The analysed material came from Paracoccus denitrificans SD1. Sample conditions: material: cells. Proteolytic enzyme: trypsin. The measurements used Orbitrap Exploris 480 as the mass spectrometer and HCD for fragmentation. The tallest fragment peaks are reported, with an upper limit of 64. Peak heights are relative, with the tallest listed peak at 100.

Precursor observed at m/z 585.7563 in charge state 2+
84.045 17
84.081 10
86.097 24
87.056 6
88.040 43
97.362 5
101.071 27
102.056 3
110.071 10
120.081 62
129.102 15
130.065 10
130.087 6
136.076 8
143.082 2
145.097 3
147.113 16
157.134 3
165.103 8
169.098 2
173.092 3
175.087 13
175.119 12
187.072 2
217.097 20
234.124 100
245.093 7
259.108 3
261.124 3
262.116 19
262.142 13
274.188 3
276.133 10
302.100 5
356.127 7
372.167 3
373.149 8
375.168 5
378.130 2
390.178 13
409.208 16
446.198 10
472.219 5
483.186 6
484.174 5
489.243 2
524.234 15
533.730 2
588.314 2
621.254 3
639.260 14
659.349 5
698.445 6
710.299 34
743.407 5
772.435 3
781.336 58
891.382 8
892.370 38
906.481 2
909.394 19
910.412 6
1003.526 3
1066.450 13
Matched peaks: 147.113 (y1), 262.142 (y2), 409.208 (y3), 524.234 (y4), 639.260 (y5), 710.299 (y6), 781.336 (y7), 909.394 (y8), 262.116 (b2), 390.178 (b3), 129.102 (y1-H2O), 130.087 (y1-NH3), 621.254 (y5-H2O), 891.382 (y8-H2O), 892.370 (y8-NH3), 446.198 (y8-H2O^2), 245.093 (b2-NH3), 372.167 (b3-H2O), 373.149 (b3-NH3), 87.056 (a1), 234.124 (a2), 143.082 (int(AA)), 187.072 (int(AD)), 276.133 (int(FQ)), 302.100 (int(ADD)), 378.130 (int(DDF)), 84.045 (imm Q-NH3), 84.081 (imm K-NH3), 88.040 (imm D), 101.071 (imm Q), 120.081 (imm F)
Proposed peptides:
1. NFQAADDFDK - 99%
Modified residues: none; Chemical formula: C51H71N13O19; Monoisotopic mass: 1169.4989 Da; Explained intensity: 74%; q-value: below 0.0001; From protein: Transcriptional repressor NrdR (nrdR, A1B2B8); Protein positions: 133-142